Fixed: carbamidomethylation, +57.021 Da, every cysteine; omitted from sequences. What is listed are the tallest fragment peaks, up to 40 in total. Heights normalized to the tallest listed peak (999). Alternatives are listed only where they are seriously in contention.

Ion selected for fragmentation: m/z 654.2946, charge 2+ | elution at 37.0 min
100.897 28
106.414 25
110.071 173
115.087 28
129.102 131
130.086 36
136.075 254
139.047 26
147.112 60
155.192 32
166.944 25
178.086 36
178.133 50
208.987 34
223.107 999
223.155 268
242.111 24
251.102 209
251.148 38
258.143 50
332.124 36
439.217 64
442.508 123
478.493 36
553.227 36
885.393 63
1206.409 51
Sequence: SYATGM[+15.9949]ELYEK
Match confidence: 0.90
PTMs: oxidation on M6; Molecular formula: C57H86N12O21S; Calculated mass: 1306.5751 Da; Precursor mass error: -0.4 ppm; Explained intensity: 64%; Bonds covered: 4 of 10; Observed mass: 1306.575 Da
Explained peaks:
- 223.107: a2
- 136.075: Y immonium
- 251.102: b2
- 129.102: y1-H2O
- 439.217: y3
- 885.393: y7
- 147.112: y1
- 258.143: y2-H2O
- 130.086: y1-NH3

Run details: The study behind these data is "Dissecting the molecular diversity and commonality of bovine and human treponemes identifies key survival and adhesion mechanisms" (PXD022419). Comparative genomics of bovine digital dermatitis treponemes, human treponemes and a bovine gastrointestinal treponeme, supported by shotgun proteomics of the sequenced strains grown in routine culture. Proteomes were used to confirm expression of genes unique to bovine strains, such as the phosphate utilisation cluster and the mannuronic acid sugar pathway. Sample conditions: material: cell pellet. The enzyme used for digestion was trypsin. Measured on Q Exactive.